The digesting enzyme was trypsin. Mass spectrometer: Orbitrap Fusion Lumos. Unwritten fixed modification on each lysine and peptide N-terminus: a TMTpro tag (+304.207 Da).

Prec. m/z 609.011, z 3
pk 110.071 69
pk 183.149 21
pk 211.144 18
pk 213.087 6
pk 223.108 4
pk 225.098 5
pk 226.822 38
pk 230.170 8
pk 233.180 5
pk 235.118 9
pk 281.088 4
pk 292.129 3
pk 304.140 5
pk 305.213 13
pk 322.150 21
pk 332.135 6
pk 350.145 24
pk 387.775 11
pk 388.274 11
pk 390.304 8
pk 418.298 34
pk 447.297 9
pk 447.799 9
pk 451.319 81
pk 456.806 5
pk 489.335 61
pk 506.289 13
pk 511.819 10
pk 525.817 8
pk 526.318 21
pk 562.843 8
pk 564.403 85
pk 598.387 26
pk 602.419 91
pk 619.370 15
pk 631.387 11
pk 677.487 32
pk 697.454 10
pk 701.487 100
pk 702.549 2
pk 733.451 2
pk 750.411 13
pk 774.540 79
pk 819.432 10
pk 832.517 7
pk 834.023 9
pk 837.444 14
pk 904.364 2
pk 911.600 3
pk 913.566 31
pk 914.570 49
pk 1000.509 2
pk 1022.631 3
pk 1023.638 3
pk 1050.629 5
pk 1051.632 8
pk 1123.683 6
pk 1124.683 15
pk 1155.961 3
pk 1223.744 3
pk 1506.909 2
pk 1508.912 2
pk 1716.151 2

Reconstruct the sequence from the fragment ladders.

Charge 3+ and m/z 609.011 put the neutral mass of the precursor at 1824.011 Da.

y series, C-terminal end first, starting from the mass of water plus a proton (19.018):
y1 451.319: +432.301 = K(+304.21)
y2 598.387: +147.068 = F
y3 697.454: +99.067 = V
How far from the last y ion to MH+? 1127.56 = a stretch that the mass alone does not identify

The b ladder begins at 1.007 (a proton) and is read from the N-terminus:
b2 506.289: +505.282 = a gap that could be N + S, after taking off the terminal +304.21
b3 619.370: +113.081 = L/I
b4 750.411: +131.041 = M
b5 837.444: +87.033 = S
b6 1000.509: +163.065 = Y

b 1000.509 plus y 697.454 differs from the neutral mass plus two protons by 128.06 = Q

Result: <505.282>LMSYQVFK, incomplete where a mass is shown. L is written for L/I.

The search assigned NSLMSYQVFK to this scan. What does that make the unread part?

505.282 Da is [+304.2071]-NS, whose residues add up to 505.282.
The whole peptide comes to 1824.010 Da, against 1824.011 measured.

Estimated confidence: 0.99
Peak assignments: 451.319 y1, 598.387 y2, 619.370 b3, 837.444 b5, 305.213 cleaved tag, 750.411 b4, 506.289 b2, 819.432 b5-H2O, 697.454 y3, 1000.509 b6
Further peaks fit a co-eluting peptide: LAIVPDHPLLK, 3+, precursor 608.72. Ions: 489.335 b2, 564.403 y2, 602.419 b3, 677.487 y3, 701.487 b4, 774.540 y4, 911.600 y5, 913.566 b6, 1050.629 b7, 1123.683 y7